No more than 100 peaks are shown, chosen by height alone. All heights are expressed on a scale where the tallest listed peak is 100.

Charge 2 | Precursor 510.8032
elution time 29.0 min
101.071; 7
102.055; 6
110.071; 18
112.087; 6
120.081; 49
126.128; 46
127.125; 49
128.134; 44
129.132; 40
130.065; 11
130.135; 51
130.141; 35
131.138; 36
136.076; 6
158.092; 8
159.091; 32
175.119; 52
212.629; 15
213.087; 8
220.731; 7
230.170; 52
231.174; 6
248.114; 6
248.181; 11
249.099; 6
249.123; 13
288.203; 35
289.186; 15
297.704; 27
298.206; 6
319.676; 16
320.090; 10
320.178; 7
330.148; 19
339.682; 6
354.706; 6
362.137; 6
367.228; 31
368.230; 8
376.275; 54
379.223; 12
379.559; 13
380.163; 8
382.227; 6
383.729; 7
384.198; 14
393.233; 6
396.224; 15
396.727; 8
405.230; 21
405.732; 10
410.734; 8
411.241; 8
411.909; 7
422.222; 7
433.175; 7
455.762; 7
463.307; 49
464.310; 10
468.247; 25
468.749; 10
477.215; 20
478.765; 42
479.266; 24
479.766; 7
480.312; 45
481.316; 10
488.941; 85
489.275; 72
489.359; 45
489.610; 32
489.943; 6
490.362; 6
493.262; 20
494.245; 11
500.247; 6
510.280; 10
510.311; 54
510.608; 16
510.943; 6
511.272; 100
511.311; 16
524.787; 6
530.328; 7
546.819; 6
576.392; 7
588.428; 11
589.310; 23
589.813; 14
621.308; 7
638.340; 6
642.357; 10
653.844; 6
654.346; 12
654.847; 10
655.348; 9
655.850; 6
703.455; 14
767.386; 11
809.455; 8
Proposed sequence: LGM[Oxidation]DVIK[TMT6plex]
Estimated confidence: moderate, 70%
Other candidates: another sequence or form [very weak, 30%]
Ions assigned: 376.275 is y1 | 230.170 is whole tag | 130.135 is reporter ion | 127.125 is reporter ion | 126.128 is reporter ion | 489.359 is y2 | 128.134 is reporter ion | 129.132 is reporter ion | 131.138 is reporter ion | 130.141 is reporter ion | 468.247 is b5-CH4SO | 703.455 is y4 | 588.428 is y3 | 433.175 is b4 | 490.362 is y2+i | 231.174 is whole tag+i

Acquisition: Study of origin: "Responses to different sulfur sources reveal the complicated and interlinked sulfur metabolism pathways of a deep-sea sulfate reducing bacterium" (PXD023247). The analysed material came from Oceanidesulfovibrio marinus. Experimental condition: run type: fraction series; strain: CS1; material: cells. Proteins were digested with trypsin. Instrument used: Q Exactive Plus. Fragmentation used: HCD.